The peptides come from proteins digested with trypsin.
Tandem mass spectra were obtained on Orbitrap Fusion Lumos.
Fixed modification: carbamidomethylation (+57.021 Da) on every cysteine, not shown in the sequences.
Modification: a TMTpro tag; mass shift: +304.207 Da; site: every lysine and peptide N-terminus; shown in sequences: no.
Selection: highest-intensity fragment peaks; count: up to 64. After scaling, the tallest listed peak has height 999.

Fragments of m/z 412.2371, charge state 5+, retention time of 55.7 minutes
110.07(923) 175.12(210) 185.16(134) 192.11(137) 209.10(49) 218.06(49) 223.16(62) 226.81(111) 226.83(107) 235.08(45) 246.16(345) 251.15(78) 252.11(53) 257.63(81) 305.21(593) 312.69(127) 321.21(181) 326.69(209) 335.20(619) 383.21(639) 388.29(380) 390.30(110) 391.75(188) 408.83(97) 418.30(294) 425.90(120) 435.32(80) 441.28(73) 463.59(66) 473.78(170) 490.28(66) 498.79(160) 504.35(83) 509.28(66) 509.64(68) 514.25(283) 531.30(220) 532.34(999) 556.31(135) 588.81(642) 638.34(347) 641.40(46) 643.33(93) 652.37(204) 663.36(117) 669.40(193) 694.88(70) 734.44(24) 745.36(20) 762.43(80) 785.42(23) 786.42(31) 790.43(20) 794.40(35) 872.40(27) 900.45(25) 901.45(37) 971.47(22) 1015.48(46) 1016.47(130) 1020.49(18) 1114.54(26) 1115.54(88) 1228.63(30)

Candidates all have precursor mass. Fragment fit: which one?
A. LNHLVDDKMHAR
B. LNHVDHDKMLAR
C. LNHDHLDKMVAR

The answer is A. How many b and y ions match? 22 for A, 10 for B and 9 for C.

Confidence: 99%
Matched peaks: 110.07 immonium H, 175.12 y1, 192.11 y3^2, 209.10 int. HA, 223.16 int. HL-CO, 246.16 y2, 251.15 int. HL, 252.11 int. NH, 257.63 y4^2, 305.21 intact tag, 326.69 b3-NH3^2, 335.20 b3^2, 383.21 y3, 390.30 a1, 391.75 b4^2, 408.83 p-NH3^5, 418.30 b1, 425.90 y8^3, 441.28 b5^2, 463.59 y9^3, 473.78 y5^2, 490.28 b6-NH3^2, 498.79 b6^2, 504.35 a2, 509.28 y10^3, 514.25 y4, 531.30 y6^2, 532.34 b2, 556.31 b7^2, 588.81 y7^2, 638.34 y8^2, 641.40 a3, 652.37 b3-NH3, 663.36 int. DDK, 669.40 b3, 694.88 y9^2, 762.43 int. VDDK, 794.40 int. DDKM